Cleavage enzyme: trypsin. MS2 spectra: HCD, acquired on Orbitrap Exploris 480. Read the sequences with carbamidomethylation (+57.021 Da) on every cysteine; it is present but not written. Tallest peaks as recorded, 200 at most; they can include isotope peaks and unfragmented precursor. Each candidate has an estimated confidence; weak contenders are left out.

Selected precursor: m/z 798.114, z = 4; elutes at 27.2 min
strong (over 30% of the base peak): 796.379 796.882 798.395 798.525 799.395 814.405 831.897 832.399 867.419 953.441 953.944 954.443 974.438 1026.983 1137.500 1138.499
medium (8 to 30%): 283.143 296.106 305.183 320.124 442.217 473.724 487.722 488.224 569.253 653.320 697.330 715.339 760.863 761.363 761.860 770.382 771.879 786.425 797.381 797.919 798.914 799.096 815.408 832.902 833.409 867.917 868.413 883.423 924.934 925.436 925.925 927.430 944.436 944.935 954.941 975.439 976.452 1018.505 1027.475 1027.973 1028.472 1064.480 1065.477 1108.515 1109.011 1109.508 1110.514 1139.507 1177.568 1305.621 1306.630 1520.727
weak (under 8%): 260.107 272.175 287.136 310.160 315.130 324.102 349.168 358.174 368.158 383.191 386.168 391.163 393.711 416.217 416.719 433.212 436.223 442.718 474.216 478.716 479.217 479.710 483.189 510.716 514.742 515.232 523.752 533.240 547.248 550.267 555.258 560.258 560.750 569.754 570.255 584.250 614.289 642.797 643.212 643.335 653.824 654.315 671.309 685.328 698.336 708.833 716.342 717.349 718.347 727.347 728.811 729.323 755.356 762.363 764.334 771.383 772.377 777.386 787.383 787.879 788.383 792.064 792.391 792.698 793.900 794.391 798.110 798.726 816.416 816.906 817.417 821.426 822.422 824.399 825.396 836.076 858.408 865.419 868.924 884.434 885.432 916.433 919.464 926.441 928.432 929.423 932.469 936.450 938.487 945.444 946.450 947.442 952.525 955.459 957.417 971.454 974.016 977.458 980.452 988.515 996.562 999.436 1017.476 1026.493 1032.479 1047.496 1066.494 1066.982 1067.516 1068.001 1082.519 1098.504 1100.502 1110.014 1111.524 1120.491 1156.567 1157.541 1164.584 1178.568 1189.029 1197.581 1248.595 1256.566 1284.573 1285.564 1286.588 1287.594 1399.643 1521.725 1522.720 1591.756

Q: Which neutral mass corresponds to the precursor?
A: The neutral mass is 3188.427 Da, from (m/z − 1.00728) × 4.

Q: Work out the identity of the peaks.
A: 953.94 -> y19(2+) M+1, 953.44 -> y19(2+), 1137.50 -> b9, 954.44 -> y19(2+) M+2, 796.38 -> y15(2+), 974.44 -> b8, 814.41 -> b7, 831.90 -> y16(2+), 832.40 -> y16(2+) M+1, 796.88 -> y15(2+) M+1, 867.42 -> y17(2+), 1026.98 -> y20(2+), 1138.50 -> b9 M+1, 760.86 -> y14(2+), 975.44 -> b8 M+1, 925.44 -> y18(2+) M+1, 954.94 -> y19(2+) M+3, 867.92 -> y17(2+) M+1, 761.36 -> y14(2+) M+1, 1109.51 -> a9, 815.41 -> b7 M+1, 797.38 -> y15(2+) M+2, 1064.48 -> y9, 487.72 -> b8(2+), 832.90 -> y16(2+) M+2, 715.34 -> b6, 924.93 -> y18(2+), 944.44 -> y26(3+), 569.25 -> b9(2+), 1305.62 -> y12, 320.12 -> internal FGD, 927.43 -> y8, 761.86 -> y14(2+) M+2, 1139.51 -> b9 M+2, 1109.01 -> y21(2+) M+1, 296.11 -> internal CY-CO, 1108.52 -> y21(2+), 697.33 -> y6, 868.41 -> y17(2+) M+2, 1065.48 -> y9 M+1, 1520.73 -> y14, 833.41 -> y16(2+) M+3, 1306.63 -> y12 M+1, 1110.51 -> a9 M+1, 305.18 -> y3, 653.32 -> y12(2+), 1177.57 -> y10, 488.22 -> b8(2+) M+1, 324.10 -> internal CY, 698.34 -> y6 M+1, 560.26 -> b9-H2O(2+), 717.35 -> y13(2+), 928.43 -> y8 M+1, 1284.57 -> b10, 391.16 -> internal FGDA, 483.19 -> internal YFGD, 1521.73 -> y14 M+1, 708.83 -> y13-NH3(2+), 315.13 -> internal GDAA, 436.22 -> y4, 358.17 -> b6(2+), 762.36 -> y14(2+) M+3, 716.34 -> b6 M+1, 1248.60 -> y11, 479.22 -> b8-NH3(2+), 478.72 -> b8-H2O(2+), 816.42 -> b7 M+2, 569.75 -> b9(2+) M+1, 787.38 -> y15-H2O(2+), 788.38 -> y15-H2O(2+) M+2, 728.81 -> b12(2+), 1120.49 -> b9-NH3, 515.23 -> b4, 957.42 -> b8-NH3, 614.29 -> b5, 916.43 -> y18-NH3(2+), 368.16 -> internal YFG, 1178.57 -> y10 M+1, 533.24 -> y5-NH3, 260.11 -> internal VC, 1111.52 -> a9 M+2, 550.27 -> y5, 349.17 -> y6(2+), 1591.76 -> y15, 817.42 -> b7 M+3, 653.82 -> y12(2+) M+1, 560.75 -> b9-NH3(2+), 671.31 -> b11(2+), 787.88 -> y15-H2O(2+) M+1, 1522.72 -> y14 M+2, 642.80 -> b10(2+), 764.33 -> b13(2+), 287.14 -> internal ASQ, 858.41 -> y17-H2O(2+), 570.26 -> b9(2+) M+2, 792.70 -> y22(3+)

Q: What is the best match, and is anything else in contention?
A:
  NEDRVTVCYFGDAAASQGALHETFNMASK, 99%

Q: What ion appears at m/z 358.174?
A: The peak at m/z 358.174 comes from b6(2+), that is, the first 6 residues (NEDRVT), charge 2+.

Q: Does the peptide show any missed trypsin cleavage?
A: Cleavage was missed after R4, for a total of 1.

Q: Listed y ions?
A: y3, y4, y5, y6, y8, y9, y10, y11, y12, y13, y14, y15, y16, y17, y18, y19, y20, y21, y22 and y26.

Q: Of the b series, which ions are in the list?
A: b4, b5, b6, b7, b8, b9, b10, b11, b12 and b13.